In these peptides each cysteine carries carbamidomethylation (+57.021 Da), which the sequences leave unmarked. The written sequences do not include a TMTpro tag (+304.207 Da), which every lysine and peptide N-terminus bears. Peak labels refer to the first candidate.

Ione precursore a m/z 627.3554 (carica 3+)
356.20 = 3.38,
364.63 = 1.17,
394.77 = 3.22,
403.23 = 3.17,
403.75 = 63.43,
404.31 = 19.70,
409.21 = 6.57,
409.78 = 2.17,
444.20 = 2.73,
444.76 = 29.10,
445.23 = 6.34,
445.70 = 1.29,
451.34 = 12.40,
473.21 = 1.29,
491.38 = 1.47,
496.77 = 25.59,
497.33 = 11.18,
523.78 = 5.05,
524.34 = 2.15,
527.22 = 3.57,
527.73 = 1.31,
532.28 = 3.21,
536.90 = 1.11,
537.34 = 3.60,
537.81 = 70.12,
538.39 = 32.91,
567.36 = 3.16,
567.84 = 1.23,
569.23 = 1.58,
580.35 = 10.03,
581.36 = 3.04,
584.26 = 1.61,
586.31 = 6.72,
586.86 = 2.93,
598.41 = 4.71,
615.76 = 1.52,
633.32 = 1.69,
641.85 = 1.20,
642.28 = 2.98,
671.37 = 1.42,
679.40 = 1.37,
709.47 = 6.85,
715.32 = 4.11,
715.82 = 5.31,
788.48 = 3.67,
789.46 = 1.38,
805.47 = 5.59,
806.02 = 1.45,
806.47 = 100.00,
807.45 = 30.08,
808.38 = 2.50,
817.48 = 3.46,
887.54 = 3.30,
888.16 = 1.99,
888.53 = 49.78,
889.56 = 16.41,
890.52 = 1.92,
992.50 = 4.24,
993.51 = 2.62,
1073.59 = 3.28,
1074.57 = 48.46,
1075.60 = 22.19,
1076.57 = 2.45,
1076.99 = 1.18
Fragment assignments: y_1 +K (451.34), y_2 +E (580.35), y_3 +E (709.47), y_4 +P (806.47), y_4^2+ (403.75), y_5 +W (992.50), y_5^2+ (496.77), y_6^2+ +A (532.28), b_1 +V (404.31), b_6 (817.48), b_6^2+ (409.21), b_7 +A (888.53), b_7^2+ (444.76), b_8 +W (1074.57), b_8^2+ (537.81), b_9^2+ +P (586.31), y_4-H2O (788.48), y_2 iso1 (581.36), y_4-H2O iso1 (789.46), y_4 iso1 (807.45), b_7 iso1 (889.56), y_5 iso1 (993.51), b_8 iso1 (1075.60)
Suggested sequence: VSPSAAAWPEEK - 0.99
Calculated monoisotopic mass: 1879.0337 Da
Matched intensity: 79%
Backbone bonds with an ion: 7 of 11
Source protein: Glutaminyl-peptide cyclotransferase (QPCT, G7N9U7)
Organism: Macaca mulatta
Precursor neutral mass: 1879.044 Da
Termini: one end was not made by the enzyme
Stretches of unproven order: S2-A6

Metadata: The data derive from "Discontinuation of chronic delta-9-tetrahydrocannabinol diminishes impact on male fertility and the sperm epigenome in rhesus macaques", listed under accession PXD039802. The sample derives from Macaca mulatta. Experimental condition: run type: fraction series; material: seminal fluid; mixed conditions: pre-THC, moderate THC, heavy THC and post-discontinuation samples plus pooled reference. For digestion, trypsin was used. Run on Orbitrap Fusion. Fragment m/z values are accurate only to about 0.5.